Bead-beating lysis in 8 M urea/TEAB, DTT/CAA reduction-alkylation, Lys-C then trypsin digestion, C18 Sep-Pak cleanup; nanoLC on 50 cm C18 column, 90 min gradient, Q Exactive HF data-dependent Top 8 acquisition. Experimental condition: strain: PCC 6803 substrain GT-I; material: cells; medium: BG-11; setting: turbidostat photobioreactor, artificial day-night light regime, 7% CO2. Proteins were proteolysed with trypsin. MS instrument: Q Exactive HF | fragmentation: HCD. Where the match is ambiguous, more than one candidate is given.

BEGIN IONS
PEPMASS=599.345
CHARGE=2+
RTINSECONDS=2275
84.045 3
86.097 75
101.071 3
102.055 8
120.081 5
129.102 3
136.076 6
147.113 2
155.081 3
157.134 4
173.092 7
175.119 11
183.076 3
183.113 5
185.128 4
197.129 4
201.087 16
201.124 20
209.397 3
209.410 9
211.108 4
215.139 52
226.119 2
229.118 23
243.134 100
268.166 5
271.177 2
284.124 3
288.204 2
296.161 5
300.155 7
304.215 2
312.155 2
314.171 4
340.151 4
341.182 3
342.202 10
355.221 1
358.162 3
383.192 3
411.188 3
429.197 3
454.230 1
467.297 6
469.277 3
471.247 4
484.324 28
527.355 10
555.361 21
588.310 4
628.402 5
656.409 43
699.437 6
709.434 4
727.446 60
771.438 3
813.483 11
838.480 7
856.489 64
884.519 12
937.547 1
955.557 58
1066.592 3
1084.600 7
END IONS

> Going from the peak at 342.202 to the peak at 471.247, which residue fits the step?
A difference of 129.045 is observed; it matches glutamate (E), residue mass 129.043.

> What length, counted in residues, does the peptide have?
Residue count: 11.

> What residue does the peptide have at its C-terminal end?
Arginine [R].

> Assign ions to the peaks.
- Imm-E-18, 84.045
- Imm-L/I, 86.097
- Imm-E, 102.055
- internal AT-18, 155.081
- internal AT, 173.092
- y1, 175.119
- internal EA-18, 183.076
- internal PV, 197.129
- internal EA, 201.087
- internal EV-28, 201.124
- internal EV-18, 211.108
- a2, 215.139
- internal EV, 229.118
- b2, 243.134
- internal APV, 268.166
- y2-17, 271.177
- y2, 288.204
- internal VEA, 300.155
- internal EVE-18, 340.151
- internal ATAP, 341.182
- b3, 342.202
- y7-18^2, 355.221
- internal EVE, 358.162
- internal EVEA, 429.197
- y4-17, 467.297
- y9-18^2, 469.277
- b4, 471.247
- y4, 484.324
- y5, 555.361
- y6, 656.409
- y7-18, 709.434
- y7, 727.446
- y8-18, 838.480
- y8, 856.489
- y9-18, 937.547
- y9, 955.557
- y10-18, 1066.592
- y10, 1084.600

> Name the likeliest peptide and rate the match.
IEVEATAPVIR
How sure: 99%
Could also be: none